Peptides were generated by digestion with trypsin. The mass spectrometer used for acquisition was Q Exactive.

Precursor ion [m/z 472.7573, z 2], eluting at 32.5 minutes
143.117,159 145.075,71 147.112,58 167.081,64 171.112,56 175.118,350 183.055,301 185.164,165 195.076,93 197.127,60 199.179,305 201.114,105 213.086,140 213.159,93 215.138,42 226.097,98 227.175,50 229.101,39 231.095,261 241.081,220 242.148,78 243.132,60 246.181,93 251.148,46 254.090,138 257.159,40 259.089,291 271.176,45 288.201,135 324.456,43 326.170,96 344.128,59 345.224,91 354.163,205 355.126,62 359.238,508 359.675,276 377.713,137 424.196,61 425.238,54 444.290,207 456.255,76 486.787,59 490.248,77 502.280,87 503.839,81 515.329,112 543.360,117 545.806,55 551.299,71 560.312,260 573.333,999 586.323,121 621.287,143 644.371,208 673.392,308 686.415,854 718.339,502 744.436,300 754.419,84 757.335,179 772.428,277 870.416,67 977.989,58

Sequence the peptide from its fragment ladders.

The precursor has m/z 472.7573 and charge 2+, which gives a neutral mass of 943.500 Da.

y series, reading in from the C-terminus, initial value water plus a proton (19.018):
y1 175.118: +156.100 = R
y2 288.201: +113.083 = L/I
y3 359.238: +71.037 = A
y5 573.333: +214.095 = a gap, perhaps D + V
y6 686.415: +113.082 = L/I
Delta (MH+ - last y): 258.09 = tentatively E + E

Partial sequence: <gap 258.09>L<gap 214.095>ALR. Mass does not tell L from I, so L stands for either.

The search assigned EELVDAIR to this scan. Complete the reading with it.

- EE: calculated 258.085, observed 258.09
- VD: calculated 214.095, observed 214.095
Whole peptide: calculated 943.497 Da, measured 943.500.

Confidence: confident
Assigned peaks:
  175.118 y1
  288.201 y2
  359.238 y3
  573.333 y5
  686.415 y6
  259.089 b2
  271.176 y2-NH3
  456.255 y4-H2O
  241.081 b2-H2O
  354.163 b3-H2O
  231.095 a2